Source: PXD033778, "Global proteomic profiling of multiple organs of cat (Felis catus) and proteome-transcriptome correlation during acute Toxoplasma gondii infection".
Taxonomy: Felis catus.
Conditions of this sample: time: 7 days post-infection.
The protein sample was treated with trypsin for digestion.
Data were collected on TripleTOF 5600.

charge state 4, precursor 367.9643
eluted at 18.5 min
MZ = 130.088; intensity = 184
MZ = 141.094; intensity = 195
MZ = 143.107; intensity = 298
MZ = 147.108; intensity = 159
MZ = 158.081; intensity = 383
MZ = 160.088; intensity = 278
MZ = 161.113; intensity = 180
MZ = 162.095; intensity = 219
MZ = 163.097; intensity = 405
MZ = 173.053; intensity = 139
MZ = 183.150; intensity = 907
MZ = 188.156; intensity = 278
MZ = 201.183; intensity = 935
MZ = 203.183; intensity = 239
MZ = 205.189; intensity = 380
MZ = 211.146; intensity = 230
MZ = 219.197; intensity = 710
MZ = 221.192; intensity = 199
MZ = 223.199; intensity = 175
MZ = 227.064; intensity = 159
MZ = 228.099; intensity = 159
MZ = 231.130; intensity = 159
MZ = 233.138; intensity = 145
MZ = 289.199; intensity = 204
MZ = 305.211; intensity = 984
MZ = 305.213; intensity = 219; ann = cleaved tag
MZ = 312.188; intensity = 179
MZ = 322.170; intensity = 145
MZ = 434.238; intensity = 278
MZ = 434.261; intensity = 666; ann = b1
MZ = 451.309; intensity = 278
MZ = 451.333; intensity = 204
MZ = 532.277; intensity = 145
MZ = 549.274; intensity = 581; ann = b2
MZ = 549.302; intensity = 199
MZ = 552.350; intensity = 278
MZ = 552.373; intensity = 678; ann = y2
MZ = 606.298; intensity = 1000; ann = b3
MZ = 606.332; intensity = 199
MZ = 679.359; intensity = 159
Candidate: [+304.2054]-EDGTPITK[+304.2054] (strong, 90%)
Modifications: an iTRAQ 8-plex tag on the N-terminus and an iTRAQ 8-plex tag on K8 | Monoisotopic mass: 1467.8394 Da | Precursor error: -7.7 ppm | Intensity explained: 23% | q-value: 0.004 | Precursor neutral mass: 1467.828 Da | Residues whose order the peaks leave open: T4-I6, T7-K8